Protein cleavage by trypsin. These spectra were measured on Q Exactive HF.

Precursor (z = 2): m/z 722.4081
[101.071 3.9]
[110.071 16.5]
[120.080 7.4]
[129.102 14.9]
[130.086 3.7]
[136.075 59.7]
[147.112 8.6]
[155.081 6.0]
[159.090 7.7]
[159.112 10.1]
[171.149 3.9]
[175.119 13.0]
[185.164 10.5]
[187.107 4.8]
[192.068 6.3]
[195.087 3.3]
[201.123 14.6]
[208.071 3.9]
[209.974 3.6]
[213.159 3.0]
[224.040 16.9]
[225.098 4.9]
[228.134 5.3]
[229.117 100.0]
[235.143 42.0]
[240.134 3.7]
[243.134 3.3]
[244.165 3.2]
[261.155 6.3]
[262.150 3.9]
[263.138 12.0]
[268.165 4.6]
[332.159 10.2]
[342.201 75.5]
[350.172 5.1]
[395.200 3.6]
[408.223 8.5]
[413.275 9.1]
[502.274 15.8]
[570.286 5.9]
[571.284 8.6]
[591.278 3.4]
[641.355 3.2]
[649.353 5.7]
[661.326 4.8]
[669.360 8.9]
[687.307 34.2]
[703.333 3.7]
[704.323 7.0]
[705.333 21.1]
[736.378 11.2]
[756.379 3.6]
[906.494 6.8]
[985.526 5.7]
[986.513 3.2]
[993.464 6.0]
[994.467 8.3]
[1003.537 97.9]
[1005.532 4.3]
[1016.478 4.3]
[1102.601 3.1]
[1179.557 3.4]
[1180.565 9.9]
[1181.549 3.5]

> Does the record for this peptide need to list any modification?
No, none.

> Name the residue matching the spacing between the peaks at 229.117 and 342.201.
A difference of 113.084 is observed; it matches leucine or isoleucine (L/I), residue mass 113.084.

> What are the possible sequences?
  VELVPGISSQVSTK, secure, 99%

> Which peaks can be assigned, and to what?
y1+	147.11
y6+	649.35
y7+	736.38
y9+	906.49
y10+	1003.54
y10++	502.27
y11+	1102.60
b2+	229.12
b3+	342.20
y1-H2O+	129.10
y1-NH3+	130.09
y10-H2O+	985.53
y10-NH3+	986.51
a2+	201.12
internal PG	155.08
internal VS-CO	159.11
internal LV-CO	185.16
internal VS	187.11
internal LV	213.16
internal QV	228.13
internal EL	243.13
internal PGI	268.17
internal PGISSQ	570.29
Q immonium	101.07
Likely co-fragmented peptide: YVSVGTTYYFNK [z=2] - y2+ 261.16, b2+ 263.14, b3+ 350.17, y3+ 408.22, y4+ 571.28, y8+ 993.46, y10+ 1179.56, b10+ 1181.55